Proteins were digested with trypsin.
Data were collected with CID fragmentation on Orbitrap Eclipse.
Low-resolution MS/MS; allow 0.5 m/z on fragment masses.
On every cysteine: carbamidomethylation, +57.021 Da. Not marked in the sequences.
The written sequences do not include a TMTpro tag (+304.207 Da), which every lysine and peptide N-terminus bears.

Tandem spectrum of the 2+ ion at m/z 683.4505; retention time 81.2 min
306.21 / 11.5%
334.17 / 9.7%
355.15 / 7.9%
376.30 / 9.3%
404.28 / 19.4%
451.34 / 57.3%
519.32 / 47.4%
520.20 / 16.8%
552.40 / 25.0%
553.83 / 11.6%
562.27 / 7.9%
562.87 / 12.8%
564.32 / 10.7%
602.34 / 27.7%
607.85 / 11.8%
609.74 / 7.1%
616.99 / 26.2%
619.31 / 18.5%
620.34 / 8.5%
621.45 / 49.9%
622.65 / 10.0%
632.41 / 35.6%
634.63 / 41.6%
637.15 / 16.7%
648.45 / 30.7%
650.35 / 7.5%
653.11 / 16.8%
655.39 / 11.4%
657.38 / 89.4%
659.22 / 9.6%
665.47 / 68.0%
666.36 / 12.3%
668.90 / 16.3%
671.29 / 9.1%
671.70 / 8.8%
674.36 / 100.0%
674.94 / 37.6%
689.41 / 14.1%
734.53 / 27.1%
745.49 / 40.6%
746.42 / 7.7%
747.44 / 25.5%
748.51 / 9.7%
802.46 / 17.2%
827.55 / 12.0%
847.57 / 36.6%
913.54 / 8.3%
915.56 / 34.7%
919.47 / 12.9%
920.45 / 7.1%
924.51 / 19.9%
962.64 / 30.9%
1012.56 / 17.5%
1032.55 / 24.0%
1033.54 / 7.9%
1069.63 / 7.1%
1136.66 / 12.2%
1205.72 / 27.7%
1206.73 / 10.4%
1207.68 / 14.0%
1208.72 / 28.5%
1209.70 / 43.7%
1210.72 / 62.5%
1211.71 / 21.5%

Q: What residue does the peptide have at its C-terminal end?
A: Lysine (K).

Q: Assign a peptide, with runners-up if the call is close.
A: VDIIGIK, probability 99%

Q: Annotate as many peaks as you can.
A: 376.30 [a1+], 404.28 [b1+], 451.34 [y1+], 519.32 [b2+], 520.20 [b2+ isotope], 564.32 [y2+], 621.45 [y3+], 632.41 [b3+], 674.36 [prec-H2O++], 734.53 [y4+], 745.49 [b4+], 746.42 [b4+ isotope], 802.46 [b5+], 847.57 [y5+], 915.56 [b6+], 962.64 [y6+]

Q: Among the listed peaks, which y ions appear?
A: y1, y2, y3, y4, y5 and y6.

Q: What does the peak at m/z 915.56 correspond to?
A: The ion at m/z 915.56 is b6+, corresponding to the first 6 residues (VDIIGI), charge 1+.